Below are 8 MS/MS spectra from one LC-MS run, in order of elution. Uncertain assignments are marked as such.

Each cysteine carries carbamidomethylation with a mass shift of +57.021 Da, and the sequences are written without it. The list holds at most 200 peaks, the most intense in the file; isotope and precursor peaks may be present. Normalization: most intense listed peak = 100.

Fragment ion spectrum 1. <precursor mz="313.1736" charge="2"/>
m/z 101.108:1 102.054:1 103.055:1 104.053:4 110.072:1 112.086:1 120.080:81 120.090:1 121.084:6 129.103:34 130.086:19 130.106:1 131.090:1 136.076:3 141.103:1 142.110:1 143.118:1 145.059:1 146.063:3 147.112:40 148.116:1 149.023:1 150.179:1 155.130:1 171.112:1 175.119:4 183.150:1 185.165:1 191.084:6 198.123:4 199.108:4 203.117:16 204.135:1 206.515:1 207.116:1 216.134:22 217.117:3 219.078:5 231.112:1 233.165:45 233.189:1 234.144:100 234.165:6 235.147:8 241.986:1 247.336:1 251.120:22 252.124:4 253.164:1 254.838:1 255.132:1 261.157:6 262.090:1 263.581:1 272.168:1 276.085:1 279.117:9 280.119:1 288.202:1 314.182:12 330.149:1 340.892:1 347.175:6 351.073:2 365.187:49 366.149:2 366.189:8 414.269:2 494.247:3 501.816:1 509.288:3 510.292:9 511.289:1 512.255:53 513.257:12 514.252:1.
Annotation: no assignments
Hits: unidentified

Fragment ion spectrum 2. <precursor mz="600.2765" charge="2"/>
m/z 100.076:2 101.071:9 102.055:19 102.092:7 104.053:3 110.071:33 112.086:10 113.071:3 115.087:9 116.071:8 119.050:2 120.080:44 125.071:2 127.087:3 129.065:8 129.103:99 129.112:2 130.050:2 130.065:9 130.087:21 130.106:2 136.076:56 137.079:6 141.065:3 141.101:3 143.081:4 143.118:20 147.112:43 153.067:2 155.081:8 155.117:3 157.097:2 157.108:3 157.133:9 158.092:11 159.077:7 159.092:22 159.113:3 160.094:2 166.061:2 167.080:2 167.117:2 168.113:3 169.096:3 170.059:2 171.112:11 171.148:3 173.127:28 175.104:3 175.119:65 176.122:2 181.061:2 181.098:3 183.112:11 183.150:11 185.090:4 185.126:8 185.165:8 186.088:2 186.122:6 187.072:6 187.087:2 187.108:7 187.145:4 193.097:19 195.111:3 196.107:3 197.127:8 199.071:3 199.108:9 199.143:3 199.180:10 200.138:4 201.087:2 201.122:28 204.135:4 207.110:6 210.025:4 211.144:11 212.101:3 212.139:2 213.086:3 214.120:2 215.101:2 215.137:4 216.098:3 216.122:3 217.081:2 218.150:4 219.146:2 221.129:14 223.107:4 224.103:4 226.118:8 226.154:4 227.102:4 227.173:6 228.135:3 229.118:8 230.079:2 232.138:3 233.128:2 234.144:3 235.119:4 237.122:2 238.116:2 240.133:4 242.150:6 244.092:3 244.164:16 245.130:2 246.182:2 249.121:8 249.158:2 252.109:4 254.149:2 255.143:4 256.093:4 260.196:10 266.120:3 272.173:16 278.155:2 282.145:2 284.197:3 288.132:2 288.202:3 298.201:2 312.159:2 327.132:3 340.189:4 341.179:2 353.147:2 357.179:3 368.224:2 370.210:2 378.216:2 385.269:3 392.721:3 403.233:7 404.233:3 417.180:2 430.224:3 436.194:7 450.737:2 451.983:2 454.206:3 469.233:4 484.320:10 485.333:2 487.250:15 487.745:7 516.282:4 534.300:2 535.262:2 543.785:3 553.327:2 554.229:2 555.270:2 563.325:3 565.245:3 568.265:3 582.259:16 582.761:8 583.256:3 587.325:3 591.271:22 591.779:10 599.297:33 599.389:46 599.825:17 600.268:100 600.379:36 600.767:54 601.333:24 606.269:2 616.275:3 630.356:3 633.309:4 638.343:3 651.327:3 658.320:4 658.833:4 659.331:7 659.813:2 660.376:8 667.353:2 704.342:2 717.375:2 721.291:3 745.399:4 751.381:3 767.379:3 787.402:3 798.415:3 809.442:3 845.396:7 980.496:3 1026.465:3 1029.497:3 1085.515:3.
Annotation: no assignments
Hits: none found

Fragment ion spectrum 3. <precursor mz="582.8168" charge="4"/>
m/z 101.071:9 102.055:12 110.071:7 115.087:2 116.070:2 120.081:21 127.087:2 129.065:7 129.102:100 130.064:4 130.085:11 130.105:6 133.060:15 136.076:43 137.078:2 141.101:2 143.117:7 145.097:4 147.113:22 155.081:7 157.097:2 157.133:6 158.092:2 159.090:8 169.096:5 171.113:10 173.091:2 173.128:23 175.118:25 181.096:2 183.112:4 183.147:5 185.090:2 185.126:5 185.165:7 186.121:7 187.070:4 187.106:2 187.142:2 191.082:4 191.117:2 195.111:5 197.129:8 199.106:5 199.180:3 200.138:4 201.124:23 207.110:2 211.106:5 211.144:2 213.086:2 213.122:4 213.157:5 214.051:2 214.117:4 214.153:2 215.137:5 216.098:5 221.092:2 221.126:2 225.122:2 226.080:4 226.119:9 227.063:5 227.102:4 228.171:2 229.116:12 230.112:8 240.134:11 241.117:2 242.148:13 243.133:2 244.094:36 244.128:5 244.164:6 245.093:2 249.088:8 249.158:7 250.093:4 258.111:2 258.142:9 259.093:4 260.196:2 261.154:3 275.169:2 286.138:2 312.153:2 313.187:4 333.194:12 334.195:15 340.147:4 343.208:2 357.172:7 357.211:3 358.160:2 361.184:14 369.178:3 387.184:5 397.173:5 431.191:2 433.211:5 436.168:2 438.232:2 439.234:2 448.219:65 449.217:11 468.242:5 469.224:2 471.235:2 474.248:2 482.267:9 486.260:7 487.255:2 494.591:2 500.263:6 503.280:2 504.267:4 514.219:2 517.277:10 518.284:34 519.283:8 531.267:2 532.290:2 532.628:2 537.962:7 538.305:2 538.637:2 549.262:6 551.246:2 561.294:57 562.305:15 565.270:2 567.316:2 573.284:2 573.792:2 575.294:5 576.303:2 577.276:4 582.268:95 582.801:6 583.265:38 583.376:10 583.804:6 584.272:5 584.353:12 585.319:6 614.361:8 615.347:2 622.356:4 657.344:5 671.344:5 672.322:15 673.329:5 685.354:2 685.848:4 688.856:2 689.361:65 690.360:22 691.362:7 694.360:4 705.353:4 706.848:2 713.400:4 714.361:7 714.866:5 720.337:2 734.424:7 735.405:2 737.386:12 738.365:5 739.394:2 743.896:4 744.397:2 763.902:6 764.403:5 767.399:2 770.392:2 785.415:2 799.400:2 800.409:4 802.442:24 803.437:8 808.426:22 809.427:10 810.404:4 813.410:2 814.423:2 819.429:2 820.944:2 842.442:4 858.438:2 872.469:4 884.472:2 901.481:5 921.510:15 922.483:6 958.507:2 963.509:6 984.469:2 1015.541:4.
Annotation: no assignments
Hits: no confident match

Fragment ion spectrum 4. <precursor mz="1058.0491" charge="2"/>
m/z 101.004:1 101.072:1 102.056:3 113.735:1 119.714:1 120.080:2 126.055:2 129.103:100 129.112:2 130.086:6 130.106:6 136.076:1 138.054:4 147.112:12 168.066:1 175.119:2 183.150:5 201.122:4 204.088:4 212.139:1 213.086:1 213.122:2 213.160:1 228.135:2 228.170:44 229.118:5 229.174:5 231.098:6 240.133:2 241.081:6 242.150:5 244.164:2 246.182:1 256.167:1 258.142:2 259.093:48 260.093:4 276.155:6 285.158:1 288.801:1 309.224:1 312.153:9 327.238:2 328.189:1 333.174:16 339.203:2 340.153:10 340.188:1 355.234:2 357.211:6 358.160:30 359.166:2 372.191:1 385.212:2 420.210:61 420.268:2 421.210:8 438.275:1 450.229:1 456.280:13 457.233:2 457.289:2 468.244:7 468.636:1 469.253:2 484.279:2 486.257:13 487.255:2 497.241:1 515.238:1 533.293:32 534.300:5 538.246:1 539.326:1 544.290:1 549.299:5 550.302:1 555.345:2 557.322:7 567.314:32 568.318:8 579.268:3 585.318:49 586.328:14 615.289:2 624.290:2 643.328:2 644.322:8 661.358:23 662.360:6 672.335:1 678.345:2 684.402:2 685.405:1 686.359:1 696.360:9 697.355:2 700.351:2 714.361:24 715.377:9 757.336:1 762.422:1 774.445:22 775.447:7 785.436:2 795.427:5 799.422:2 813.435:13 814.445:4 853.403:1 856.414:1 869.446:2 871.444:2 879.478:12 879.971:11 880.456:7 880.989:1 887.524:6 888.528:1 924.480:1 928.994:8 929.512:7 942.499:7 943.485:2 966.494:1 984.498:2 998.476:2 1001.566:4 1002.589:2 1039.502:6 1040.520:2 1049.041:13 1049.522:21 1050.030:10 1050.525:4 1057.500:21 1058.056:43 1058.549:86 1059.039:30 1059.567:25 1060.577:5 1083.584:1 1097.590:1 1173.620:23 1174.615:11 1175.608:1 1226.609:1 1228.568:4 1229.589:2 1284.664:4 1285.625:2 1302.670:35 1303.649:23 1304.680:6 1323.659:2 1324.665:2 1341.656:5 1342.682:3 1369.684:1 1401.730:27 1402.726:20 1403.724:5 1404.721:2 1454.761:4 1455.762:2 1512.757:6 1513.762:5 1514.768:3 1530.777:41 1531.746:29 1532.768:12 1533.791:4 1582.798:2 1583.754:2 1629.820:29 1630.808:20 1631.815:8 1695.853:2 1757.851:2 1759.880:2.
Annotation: no assignments
Hits: no peptide assigned

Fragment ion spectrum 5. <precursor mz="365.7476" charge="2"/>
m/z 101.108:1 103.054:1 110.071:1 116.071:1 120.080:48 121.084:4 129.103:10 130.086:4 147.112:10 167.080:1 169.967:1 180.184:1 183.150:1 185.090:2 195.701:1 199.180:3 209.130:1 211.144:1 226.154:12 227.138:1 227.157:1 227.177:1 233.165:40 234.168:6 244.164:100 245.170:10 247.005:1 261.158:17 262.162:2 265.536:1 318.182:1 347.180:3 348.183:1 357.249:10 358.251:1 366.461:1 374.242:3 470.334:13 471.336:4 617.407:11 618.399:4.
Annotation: no assignments
Hits: unidentified

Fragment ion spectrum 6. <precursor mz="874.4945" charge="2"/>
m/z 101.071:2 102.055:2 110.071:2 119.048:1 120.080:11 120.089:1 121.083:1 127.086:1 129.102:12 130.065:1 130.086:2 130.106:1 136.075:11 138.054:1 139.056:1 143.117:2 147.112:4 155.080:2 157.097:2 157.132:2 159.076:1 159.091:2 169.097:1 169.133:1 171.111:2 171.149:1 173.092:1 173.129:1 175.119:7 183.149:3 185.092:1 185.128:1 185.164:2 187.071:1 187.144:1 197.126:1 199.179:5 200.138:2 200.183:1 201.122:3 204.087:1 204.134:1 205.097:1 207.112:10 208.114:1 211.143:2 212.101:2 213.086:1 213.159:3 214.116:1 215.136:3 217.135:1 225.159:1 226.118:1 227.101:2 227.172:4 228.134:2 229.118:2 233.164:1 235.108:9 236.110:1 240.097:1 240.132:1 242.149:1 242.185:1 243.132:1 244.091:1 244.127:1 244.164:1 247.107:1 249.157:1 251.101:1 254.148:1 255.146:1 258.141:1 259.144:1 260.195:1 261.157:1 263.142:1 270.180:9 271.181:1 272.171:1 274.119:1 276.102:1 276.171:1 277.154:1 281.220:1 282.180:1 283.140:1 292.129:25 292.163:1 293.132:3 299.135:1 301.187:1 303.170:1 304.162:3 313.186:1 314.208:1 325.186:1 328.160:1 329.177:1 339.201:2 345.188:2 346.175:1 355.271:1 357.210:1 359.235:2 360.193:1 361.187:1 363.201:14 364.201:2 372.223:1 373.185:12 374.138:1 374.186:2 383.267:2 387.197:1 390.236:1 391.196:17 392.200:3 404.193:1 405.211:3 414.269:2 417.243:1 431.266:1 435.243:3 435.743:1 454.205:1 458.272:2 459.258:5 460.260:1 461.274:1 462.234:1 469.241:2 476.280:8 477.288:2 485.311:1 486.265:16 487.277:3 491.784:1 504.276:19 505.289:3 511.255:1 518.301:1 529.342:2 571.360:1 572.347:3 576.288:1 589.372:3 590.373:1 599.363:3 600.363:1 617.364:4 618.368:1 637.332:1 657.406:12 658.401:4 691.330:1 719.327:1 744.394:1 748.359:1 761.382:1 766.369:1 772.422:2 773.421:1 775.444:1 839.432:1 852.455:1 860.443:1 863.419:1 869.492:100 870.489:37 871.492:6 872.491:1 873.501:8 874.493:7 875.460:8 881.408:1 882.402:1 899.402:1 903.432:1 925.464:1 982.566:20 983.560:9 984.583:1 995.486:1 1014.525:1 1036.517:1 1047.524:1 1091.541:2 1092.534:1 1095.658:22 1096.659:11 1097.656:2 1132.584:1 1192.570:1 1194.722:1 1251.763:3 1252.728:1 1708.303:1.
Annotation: no assignments
Hits: unidentified

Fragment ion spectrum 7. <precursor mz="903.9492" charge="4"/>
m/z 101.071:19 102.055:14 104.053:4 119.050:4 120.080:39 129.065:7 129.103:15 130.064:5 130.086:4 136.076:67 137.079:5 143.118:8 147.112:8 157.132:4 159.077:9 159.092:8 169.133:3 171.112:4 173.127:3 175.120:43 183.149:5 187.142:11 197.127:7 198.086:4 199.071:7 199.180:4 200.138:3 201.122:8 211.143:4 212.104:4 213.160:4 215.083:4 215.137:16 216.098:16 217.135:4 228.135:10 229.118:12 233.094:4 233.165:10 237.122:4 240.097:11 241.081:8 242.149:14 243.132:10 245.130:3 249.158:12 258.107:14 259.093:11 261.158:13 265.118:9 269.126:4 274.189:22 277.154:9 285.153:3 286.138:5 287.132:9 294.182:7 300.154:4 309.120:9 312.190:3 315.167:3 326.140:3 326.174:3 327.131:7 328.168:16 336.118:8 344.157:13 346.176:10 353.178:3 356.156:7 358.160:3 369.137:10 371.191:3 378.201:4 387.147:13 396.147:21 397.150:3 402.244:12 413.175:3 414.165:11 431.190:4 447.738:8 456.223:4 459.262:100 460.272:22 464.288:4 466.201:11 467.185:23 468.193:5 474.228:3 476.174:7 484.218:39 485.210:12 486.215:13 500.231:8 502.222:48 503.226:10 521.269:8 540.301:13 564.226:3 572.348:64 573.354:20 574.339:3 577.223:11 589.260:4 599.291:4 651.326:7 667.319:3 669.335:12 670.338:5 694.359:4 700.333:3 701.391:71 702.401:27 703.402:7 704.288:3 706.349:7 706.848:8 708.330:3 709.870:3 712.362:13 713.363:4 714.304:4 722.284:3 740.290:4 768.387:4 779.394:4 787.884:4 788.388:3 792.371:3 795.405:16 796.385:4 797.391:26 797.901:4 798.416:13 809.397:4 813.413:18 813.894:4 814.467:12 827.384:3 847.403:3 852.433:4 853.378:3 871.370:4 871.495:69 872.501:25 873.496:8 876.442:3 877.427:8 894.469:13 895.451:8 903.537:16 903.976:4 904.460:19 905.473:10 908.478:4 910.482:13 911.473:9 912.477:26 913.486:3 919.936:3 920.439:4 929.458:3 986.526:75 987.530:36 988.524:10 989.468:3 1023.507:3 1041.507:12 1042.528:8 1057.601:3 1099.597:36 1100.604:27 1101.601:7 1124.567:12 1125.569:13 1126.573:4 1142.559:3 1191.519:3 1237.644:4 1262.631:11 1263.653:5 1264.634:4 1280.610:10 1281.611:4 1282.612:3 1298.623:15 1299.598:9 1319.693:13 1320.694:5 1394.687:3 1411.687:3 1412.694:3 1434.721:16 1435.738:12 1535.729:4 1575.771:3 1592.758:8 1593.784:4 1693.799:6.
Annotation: no assignments
Hits: no confident match

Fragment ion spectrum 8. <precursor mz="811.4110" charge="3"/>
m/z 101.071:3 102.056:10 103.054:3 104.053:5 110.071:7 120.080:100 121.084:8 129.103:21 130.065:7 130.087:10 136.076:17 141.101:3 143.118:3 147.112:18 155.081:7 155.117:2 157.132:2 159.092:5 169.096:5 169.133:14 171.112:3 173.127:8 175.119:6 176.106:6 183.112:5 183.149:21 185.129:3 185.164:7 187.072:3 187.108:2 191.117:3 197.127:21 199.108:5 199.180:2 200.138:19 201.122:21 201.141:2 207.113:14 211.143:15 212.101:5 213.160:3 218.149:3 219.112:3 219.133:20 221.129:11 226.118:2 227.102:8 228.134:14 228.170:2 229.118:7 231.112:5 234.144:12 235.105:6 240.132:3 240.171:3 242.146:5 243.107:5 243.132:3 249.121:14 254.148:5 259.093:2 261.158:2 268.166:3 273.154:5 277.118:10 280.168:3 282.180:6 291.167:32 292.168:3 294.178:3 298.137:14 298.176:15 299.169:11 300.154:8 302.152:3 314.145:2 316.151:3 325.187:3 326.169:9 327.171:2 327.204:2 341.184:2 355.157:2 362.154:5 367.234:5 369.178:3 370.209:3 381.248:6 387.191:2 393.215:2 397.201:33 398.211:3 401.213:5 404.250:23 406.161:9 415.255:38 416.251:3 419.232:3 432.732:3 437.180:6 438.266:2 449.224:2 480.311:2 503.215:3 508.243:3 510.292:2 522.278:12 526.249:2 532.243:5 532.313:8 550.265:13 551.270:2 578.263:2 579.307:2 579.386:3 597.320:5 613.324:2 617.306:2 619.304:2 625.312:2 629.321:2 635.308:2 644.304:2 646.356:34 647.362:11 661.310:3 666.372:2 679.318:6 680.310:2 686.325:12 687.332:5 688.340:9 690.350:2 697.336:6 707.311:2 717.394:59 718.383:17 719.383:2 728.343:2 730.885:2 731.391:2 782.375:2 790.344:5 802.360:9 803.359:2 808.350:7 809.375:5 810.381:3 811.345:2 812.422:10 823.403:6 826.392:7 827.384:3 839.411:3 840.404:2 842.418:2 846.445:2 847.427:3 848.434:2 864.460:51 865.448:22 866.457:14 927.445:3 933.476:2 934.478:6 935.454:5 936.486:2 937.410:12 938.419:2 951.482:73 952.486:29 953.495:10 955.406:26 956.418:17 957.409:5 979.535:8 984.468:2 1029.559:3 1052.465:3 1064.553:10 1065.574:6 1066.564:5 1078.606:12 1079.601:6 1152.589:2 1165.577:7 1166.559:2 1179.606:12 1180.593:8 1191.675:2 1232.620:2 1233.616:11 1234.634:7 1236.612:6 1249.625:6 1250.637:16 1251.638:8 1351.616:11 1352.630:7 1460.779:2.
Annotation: no assignments
Hits: no peptide assigned

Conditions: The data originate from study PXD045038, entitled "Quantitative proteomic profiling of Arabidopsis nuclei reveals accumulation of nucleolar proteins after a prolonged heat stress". Sampled organism(s): Arabidopsis thaliana. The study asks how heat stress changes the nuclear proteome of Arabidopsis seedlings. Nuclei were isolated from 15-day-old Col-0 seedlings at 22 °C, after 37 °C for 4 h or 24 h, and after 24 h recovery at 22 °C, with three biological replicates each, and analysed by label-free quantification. Percoll-gradient nuclei isolation from seedlings; nuclear proteins stacked in SDS-PAGE gel, in-gel trypsin digestion; nanoAcquity nanoLC coupled to Q Exactive Plus, data-dependent acquisition, label-free XIC quantification (Proline). Recorded for this sample: strain: Col-0; material: seedling nuclei; time: 15-day-old seedlings; medium: MS medium with 1% sucrose; extract: nuclear protein extract. Enzymatic digestion was performed using trypsin. Run on Q Exactive Plus.